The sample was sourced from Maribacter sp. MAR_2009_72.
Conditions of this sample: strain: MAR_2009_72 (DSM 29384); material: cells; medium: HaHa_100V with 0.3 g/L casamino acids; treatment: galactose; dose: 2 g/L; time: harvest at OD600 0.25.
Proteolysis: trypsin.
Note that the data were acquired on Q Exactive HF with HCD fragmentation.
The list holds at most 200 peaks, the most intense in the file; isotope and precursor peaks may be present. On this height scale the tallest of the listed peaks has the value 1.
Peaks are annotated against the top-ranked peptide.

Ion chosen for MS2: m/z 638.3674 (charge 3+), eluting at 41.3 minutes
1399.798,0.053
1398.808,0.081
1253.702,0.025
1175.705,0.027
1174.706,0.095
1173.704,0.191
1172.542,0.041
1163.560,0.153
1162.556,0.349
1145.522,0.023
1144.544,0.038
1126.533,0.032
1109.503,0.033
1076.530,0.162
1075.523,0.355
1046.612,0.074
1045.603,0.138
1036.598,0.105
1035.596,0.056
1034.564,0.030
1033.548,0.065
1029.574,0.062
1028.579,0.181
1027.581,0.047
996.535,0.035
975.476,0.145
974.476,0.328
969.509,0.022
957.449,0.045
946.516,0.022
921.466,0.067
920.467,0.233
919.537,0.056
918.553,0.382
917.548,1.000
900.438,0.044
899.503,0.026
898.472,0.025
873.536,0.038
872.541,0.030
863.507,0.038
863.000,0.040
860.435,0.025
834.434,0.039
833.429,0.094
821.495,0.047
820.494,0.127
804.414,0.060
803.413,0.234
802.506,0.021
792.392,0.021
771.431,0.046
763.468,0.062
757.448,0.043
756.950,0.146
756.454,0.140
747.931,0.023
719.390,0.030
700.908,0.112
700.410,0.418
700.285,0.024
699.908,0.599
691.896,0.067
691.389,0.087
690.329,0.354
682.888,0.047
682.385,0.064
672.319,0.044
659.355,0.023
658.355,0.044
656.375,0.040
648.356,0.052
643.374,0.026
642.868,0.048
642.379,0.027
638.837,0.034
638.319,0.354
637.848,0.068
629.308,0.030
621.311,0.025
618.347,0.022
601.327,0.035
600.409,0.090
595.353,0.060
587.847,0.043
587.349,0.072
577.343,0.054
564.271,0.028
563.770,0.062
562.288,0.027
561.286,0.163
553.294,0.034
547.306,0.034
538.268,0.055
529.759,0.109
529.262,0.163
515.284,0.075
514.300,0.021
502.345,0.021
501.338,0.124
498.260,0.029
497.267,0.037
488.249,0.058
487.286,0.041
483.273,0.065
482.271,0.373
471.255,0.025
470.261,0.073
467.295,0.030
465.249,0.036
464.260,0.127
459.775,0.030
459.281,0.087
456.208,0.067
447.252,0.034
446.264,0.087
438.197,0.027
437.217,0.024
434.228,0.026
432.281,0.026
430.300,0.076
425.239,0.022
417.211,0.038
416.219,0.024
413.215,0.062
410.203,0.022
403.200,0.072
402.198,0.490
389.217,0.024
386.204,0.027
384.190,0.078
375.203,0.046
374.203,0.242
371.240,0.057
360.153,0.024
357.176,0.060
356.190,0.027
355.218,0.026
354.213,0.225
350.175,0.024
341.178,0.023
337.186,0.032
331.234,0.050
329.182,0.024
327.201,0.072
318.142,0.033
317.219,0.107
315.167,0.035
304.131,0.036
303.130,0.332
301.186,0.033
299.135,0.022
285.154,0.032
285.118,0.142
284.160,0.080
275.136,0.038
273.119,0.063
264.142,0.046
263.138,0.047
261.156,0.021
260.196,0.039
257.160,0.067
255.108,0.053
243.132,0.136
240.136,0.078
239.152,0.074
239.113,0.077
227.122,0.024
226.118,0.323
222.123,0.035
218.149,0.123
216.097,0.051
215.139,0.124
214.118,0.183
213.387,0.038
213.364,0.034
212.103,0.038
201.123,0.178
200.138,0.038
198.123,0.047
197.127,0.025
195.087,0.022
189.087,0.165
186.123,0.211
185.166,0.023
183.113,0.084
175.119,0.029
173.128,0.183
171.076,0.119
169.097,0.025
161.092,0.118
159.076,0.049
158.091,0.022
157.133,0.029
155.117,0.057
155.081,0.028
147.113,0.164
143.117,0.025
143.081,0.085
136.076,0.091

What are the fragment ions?
136.076 Imm-Y, 147.113 y1, 155.081 int(PG), 161.092 a2, 171.076 b2-H2O, 186.123 int(NV-CO), 189.087 b2, 198.123 int(PQ-CO), 214.118 int(NV), 216.097 int(TN), 226.118 int(PQ), 227.122 int(PQ) isotope, 257.160 int(QK), 260.196 y2, 263.138 int(YV), 275.136 a3, 285.118 b3-H2O, 303.130 b3, 304.131 b3 isotope, 315.167 int(TNV), 317.219 y3, 318.142 int(PGY), 327.201 int(NVI), 354.213 int(PQK), 355.218 int(PQK) isotope, 374.203 a4, 375.203 a4 isotope, 384.190 b4-H2O, 402.198 b4, 403.200 b4 isotope, 417.211 int(PGYV), 430.300 y4, 459.281 y9^2, 467.295 int(IPQK), 482.271 int(PQKQ), 483.273 int(PQKQ) isotope, 487.286 a5, 488.249 int(PGYVA), 497.267 b5-H2O, 498.260 b5-NH3, 501.338 y5, 502.345 y5 isotope, 515.284 b5, 547.306 b10^2, 587.349 y11^2, 587.847 y11^2 isotope, 600.409 y6, 642.868 y12-NH3^2, 643.374 y12-NH3^2 isotope, 691.389 y13-NH3^2, 691.896 y13-NH3^2 isotope, 699.908 y13^2, 700.410 y13^2 isotope, 700.908 y13^2 2nd isotope, 747.931 y14-NH3^2, 756.454 y14^2, 756.950 y14^2 isotope, 757.448 y14^2 2nd isotope, 763.468 y7, 820.494 y8, 821.495 y8 isotope, 863.000 y16^2, 863.507 y16^2 isotope, 917.548 y9, 918.553 y9 isotope, 996.535 b9, 1028.579 y10-NH3, 1029.574 y10-NH3 isotope, 1045.603 y10, 1046.612 y10 isotope, 1173.704 y11, 1174.706 y11 isotope, 1175.705 y11 2nd isotope, 1398.808 y13

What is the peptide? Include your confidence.
STNVIPQKQPGYVALGIK
Estimated probability: 0.99
Further peaks fit a co-eluting peptide: ISTGNLEDDIAK, charge 2, m/z 638.32; its peaks: 201.123 b2, 218.149 y2, 331.234 y3, 446.264 y4, 561.286 y5, 690.329 y6, 803.413 y7, 974.476 y9, 1075.523 y10, 1162.556 y11